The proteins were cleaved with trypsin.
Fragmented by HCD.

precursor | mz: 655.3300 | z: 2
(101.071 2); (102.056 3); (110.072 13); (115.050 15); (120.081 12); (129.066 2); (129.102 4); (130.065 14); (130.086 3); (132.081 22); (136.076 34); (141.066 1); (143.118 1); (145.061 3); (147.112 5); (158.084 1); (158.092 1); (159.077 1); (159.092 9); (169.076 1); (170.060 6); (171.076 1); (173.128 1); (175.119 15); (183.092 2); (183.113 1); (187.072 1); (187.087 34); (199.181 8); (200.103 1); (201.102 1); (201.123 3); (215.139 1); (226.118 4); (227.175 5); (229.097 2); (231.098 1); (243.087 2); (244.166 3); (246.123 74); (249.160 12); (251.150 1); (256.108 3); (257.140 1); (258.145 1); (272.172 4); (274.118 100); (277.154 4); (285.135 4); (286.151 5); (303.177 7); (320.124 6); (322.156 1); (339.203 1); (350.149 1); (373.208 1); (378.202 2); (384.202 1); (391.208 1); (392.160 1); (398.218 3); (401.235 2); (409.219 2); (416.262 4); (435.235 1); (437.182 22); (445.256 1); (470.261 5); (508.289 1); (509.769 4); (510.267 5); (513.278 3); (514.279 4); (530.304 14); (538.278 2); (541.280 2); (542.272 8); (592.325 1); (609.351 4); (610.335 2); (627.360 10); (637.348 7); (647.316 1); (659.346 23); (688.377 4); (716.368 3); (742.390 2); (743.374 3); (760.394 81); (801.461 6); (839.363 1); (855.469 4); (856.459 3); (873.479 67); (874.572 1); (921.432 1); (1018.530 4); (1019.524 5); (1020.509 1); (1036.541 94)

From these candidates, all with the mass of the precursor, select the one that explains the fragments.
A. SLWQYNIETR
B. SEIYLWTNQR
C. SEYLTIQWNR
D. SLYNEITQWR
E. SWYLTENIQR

E, which is SWYLTENIQR.

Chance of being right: 0.99
Peaks accounted for: 175.119 is y1 +R, 303.177 is y2 +Q, 416.262 is y3 +I, 530.304 is y4 +N, 659.346 is y5 +E, 760.394 is y6 +T, 873.479 is y7 +L, 1036.541 is y8 +Y, 274.118 is b2 +SW, 437.182 is b3 +Y, 158.092 is y1-NH3, 286.151 is y2-NH3, 513.278 is y4-NH3, 742.390 is y6-H2O, 743.374 is y6-NH3, 855.469 is y7-H2O, 856.459 is y7-NH3, 1018.530 is y8-H2O, 1019.524 is y8-NH3, 509.769 is y8-H2O²⁺, 256.108 is b2-H2O, 246.123 is a2, 215.139 is int LT, 231.098 is int TE, 249.160 is int YL-CO, 277.154 is int YL, 322.156 is int WY-CO, 350.149 is int WY, 378.202 is int YLT, 101.071 is immonium Q, 102.056 is immonium E, 136.076 is immonium Y, 159.092 is immonium W, 510.267 is y8-H2O²⁺ isotope